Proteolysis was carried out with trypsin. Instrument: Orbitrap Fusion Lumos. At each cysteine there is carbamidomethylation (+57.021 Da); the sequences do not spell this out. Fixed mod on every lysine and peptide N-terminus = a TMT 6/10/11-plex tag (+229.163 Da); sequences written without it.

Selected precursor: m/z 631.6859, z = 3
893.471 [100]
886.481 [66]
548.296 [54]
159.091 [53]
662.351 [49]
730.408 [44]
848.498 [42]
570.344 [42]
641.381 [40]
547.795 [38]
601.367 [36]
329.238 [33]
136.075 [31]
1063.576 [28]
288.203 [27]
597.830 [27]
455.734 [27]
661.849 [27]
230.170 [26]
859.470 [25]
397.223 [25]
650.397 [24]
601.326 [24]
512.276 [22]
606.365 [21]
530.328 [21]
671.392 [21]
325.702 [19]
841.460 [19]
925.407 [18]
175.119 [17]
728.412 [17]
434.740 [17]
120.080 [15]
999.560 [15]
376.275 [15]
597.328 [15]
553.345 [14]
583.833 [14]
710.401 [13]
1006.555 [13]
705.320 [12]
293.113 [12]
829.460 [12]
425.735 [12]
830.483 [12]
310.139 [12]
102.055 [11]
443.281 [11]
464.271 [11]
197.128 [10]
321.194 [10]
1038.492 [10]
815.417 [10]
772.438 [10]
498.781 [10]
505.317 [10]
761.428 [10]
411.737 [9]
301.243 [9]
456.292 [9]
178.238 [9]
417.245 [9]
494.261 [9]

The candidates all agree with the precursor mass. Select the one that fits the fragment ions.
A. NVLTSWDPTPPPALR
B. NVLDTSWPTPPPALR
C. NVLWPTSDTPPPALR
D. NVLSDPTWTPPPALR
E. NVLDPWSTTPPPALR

B

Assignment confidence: high
Peak labels:
159.09  imm(W)
175.12  y1
230.17  tag ion
288.20  y2
325.70  y6^2
443.28  b2
456.29  y4
553.35  y5
650.40  y6
671.39  b4
772.44  b5
830.48  y8-H2O
841.46  b6-H2O
848.50  y8
859.47  b6